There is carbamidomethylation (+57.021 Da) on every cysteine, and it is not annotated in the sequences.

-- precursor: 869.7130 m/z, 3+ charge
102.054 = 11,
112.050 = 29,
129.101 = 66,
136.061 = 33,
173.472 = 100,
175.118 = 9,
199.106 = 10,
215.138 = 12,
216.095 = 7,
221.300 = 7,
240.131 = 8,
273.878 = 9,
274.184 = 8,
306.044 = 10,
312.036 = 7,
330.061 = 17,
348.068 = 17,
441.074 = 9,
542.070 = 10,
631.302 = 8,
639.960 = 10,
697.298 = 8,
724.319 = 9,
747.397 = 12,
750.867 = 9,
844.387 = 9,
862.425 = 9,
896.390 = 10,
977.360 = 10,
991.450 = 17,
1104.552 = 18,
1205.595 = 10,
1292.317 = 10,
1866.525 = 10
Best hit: S[+79.9663]DGVKESSESTNTTIEDEDTKVR, probability 25%; else SDGVKESSES[+79.9663]TNTTIEDEDTKVR, probability 20%; else SDGVKES[+79.9663]SESTNTTIEDEDTKVR, probability 15%; else SDGVKESS[+79.9663]ESTNTTIEDEDTKVR, probability 15%
Labelled peaks (first sequence): 102.05 -> imm E; 175.12 -> y1; 274.18 -> y2; 747.40 -> y6; 862.43 -> y7; 991.45 -> y8; 1104.55 -> y9; 1205.60 -> y10

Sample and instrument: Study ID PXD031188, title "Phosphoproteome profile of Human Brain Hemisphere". Sample species: Homo sapiens. Sample details: material: brain, frontal cortex; hemisphere: left; extract: TiO2 phosphopeptide enrichment. The enzyme used for digestion was trypsin. Instrument and fragmentation method: Orbitrap Fusion, HCD.